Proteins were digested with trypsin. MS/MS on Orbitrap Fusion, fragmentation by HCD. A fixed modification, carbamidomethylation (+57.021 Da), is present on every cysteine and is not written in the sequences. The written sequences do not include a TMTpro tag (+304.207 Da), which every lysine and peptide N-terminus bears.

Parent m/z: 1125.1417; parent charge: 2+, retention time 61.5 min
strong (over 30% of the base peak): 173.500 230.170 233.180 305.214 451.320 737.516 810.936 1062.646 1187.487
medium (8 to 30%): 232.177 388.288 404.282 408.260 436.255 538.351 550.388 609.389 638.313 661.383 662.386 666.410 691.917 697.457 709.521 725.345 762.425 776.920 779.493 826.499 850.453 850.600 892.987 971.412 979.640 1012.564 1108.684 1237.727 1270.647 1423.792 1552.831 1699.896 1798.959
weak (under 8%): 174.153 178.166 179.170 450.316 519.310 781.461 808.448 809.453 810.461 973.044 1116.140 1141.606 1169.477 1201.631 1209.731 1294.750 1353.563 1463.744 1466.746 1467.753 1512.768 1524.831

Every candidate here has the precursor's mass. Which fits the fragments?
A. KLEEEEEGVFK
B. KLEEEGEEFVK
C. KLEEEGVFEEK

Choice B, KLEEEGEEFVK. Matches among the b and y ions: 14 for A, 20 for B and 12 for C.

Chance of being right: 0.99
Matched peaks: 451.32 -> y1; 550.39 -> y2; 697.46 -> y3; 826.50 -> y4; 1012.56 -> y6; 1141.61 -> y7; 1270.65 -> y8; 1512.77 -> y10; 737.52 -> b1; 850.60 -> b2; 979.64 -> b3; 1108.68 -> b4; 1237.73 -> b5; 1294.75 -> b6; 1423.79 -> b7; 1552.83 -> b8; 776.92 -> b8^2; 1699.90 -> b9; 850.45 -> b9^2; 1798.96 -> b10; 709.52 -> a1; 1209.73 -> a5; 1524.83 -> a8; 1116.14 -> p-18^2; 305.21 -> tag ion
Probable co-eluting peptide: MSDSMDTDPSVLGASK [z=2] - 538.35 -> y2; 609.39 -> y3; 638.31 -> b3; 666.41 -> y4; 725.35 -> b4; 779.49 -> y5; 971.41 -> b6; 1062.65 -> y8; 1187.49 -> b8